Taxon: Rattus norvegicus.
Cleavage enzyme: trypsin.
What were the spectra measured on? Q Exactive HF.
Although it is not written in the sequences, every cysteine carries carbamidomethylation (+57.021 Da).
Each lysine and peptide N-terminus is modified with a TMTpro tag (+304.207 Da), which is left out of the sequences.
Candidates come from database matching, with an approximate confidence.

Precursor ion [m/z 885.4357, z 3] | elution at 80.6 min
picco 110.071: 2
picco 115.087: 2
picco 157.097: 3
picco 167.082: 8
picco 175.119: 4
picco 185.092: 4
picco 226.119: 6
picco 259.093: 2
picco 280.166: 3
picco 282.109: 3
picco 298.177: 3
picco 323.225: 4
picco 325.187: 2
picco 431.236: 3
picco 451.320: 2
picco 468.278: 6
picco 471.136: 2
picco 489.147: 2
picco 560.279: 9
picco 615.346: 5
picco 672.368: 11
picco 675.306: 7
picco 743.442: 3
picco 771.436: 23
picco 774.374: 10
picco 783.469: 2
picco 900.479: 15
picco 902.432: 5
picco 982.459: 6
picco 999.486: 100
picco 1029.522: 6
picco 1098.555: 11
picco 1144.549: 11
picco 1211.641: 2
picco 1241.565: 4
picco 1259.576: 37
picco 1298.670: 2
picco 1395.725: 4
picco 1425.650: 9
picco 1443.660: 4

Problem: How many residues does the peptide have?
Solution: A total of 20 residues.

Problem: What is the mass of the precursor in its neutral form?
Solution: Using (m/z − 1.00728) × 3, the mass is 2653.285 Da.

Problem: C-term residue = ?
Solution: Residue: arginine (R).

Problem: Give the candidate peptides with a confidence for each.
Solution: YFGVEEDDPSLVPQVDEQQR
Chance of being right: 99%

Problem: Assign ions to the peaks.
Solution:
m/z 999.486: y8
m/z 1259.576: b8
m/z 771.436: b4
m/z 900.479: b5
m/z 672.368: b3
m/z 1098.555: y9
m/z 1144.549: b7
m/z 774.374: y6
m/z 1425.650: b10-H2O
m/z 560.279: y4
m/z 167.082: internal PS-H2O
m/z 675.306: y5
m/z 468.278: b1
m/z 1029.522: b6
m/z 226.119: internal PQ
m/z 982.459: y8-NH3
m/z 902.432: y7
m/z 615.346: b2
m/z 1395.725: y12
m/z 185.092: internal PS
m/z 1241.565: b8-H2O
m/z 1443.660: b10
m/z 175.119: y1
m/z 157.097: internal GV
m/z 298.177: internal PSL
m/z 280.166: internal PSL-H2O
m/z 743.442: a4
m/z 431.236: y3
m/z 1298.670: y11
m/z 1211.641: y10
m/z 489.147: internal EEDD
m/z 259.093: internal EE
m/z 325.187: internal VPQ